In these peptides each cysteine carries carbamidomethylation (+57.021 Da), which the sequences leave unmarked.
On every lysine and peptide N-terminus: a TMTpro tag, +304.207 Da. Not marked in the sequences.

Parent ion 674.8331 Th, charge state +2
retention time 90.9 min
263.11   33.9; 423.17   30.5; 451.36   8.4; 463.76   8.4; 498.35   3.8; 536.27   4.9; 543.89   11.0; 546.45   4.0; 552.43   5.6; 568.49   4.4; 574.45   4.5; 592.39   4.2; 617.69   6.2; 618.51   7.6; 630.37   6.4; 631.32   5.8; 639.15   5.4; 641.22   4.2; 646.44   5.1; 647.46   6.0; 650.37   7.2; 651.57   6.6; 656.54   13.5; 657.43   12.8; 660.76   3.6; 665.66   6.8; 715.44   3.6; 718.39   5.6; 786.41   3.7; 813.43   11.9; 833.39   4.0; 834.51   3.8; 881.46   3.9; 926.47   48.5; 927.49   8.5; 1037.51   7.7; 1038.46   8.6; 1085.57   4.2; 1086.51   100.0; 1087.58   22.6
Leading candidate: DVMYICPF [firm, 98%]
Mods: only the fixed ones
Formula: C56[13C]7H94N10[15N]2O16S2
Monoisotopic mass: 1347.6528 Da
Error: -0.8 ppm
Share of listed intensity explained: 59%
Backbone bonds with an ion: 4 of 7
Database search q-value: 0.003
Protein's organism: Homo sapiens
Observed mass: 1347.652 Da
Specificity: one end was not made by the enzyme
Residues whose order the peaks leave open: D1-M3, P7-F8
Fragment ions:
ion	m/z
b6	1086.51
b5	926.47
y2	263.11
y3	423.17
b6 M+1	1087.58
b4	813.43
b5 M+1	927.49
b3	650.37
y4	536.27

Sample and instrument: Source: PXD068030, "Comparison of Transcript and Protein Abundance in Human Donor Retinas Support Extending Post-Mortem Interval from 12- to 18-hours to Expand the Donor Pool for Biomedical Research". The sample is from Homo sapiens. Cleavage enzyme: trypsin. Spectra were recorded on Orbitrap Eclipse using CID fragmentation. Fragment m/z values are accurate only to about 0.5.